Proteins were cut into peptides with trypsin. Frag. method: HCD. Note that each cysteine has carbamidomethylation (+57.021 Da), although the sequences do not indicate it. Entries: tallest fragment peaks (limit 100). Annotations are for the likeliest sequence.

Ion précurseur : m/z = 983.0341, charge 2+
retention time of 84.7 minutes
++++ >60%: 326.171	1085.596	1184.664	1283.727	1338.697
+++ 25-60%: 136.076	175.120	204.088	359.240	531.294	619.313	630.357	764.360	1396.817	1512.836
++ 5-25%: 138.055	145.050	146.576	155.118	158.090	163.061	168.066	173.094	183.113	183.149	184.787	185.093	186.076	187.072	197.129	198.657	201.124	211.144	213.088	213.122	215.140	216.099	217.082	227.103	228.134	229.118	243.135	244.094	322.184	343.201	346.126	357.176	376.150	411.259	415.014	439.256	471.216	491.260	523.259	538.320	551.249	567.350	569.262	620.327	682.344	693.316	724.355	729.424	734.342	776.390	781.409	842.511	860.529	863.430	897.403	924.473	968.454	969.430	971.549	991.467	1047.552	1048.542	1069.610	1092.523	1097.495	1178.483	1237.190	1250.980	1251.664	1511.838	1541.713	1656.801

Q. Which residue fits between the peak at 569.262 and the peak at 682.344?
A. Difference 113.082, in line with leucine or isoleucine (L/I) (residue mass 113.084).

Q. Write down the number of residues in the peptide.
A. Its length is 19 residues.

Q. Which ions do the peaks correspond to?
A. y11+ (1184.664), internal PLD (326.171), y12+ (1283.727), y10+ (1085.596), y5+ (531.294), y1+ (175.120), y14+ isotope (1512.836), y6+ (630.357), y13+ (1396.817), y3+ (359.240), b7+ (682.344), y14+ (1511.838), b6-H2O+ (551.249), internal PLDI (439.256), y8+ (842.511), b6+ (569.262), y7+ (729.424), y9+ (971.549), b8+ (781.409), internal PLDIV (538.320), b3+ (244.094), internal NEL (357.176), a3+ (216.099), y1-NH3+ (158.090)

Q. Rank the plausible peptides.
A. GGEPLDIVVNELVVGDIAR
Estimated probability: 99%
Likely co-fragmented peptide: DPYSDLENFHALTETLEAYDQGTSAR, 3+, precursor 981.78. Ions: b2+ (213.088), b3+ (376.150), y5+ (491.260), y6+ (619.313), y7+ (734.342), y8+ (897.403), y14+ (1541.713)